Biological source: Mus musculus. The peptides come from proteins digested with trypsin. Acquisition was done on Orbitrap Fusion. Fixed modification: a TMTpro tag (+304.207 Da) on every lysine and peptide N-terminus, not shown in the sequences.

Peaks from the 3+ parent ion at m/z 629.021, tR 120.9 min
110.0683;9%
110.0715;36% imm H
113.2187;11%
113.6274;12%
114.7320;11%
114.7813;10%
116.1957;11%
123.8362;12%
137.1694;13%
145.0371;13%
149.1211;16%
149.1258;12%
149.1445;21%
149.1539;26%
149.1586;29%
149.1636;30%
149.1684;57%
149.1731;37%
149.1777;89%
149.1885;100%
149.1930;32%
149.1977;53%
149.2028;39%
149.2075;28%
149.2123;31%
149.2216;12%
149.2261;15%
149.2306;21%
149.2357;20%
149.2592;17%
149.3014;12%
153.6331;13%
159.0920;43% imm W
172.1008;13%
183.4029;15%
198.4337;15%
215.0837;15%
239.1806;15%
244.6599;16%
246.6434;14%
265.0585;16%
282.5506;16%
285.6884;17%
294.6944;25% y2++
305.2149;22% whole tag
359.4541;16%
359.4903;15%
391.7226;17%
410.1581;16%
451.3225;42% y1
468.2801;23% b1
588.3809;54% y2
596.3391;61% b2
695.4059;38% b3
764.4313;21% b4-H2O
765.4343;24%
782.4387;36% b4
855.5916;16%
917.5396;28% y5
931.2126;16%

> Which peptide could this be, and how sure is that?
#1 YQVSWSLEHK (0.99)

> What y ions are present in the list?
y1, y2 and y5.

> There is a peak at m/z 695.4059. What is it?
m/z 695.4059 corresponds to b3, i.e. the first 3 residues (YQV), charge 1+.

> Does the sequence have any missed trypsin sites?
None present.

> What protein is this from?
Translocon-associated protein subunit delta (Ssr4, Q62186), residues 85 to 94.